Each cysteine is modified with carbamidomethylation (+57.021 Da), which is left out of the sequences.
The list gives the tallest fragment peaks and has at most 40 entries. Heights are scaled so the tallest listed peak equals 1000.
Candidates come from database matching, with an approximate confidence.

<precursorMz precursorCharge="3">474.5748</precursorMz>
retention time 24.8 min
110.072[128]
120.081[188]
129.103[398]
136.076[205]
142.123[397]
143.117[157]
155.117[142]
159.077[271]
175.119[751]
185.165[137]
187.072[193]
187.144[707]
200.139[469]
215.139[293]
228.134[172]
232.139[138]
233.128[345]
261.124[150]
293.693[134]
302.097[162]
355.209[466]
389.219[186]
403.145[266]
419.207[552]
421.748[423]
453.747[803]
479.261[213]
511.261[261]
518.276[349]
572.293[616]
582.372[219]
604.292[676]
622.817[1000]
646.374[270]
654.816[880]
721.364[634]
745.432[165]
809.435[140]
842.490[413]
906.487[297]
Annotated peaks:
* 175.12 = y1
* 419.21 = y3
* 518.28 = y4
* 646.37 = y5
* 809.44 = y6
* 906.49 = y7
* 453.75 = y7 2+
* 511.26 = y8 2+
* 604.29 = y10 2+
* 654.82 = y11 2+
* 215.14 = b2
* 355.21 = y3-CH4SO
* 582.37 = y5-CH4SO
* 745.43 = y6-CH4SO
* 842.49 = y7-CH4SO
* 421.75 = y7-CH4SO 2+
* 479.26 = y8-CH4SO 2+
* 572.29 = y10-CH4SO 2+
* 622.82 = y11-CH4SO 2+
* 187.14 = a2
* 159.08 = internal TG
* 187.07 = internal GE
* 233.13 = internal PY-CO
* 261.12 = internal PY
* 302.10 = internal GED
* 389.22 = internal PYK
* 403.15 = internal TGED
* 136.08 = imm Y
Candidates: {"ITGEDPYKVPM(ox)R": "99%"}
PTMs: oxidation on M11 | Theoretical neutral mass: 1420.7021 Da | Cleavages seen: 9 of 11 | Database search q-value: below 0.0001 | Protein's organism: Frankia alni | Observed mass: 1420.703 Da

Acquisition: The biological material was derived from Frankia alni ACN14a. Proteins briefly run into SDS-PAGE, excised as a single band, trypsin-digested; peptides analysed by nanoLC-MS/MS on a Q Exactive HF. Sample conditions: strain: ACN14a. Protease: trypsin.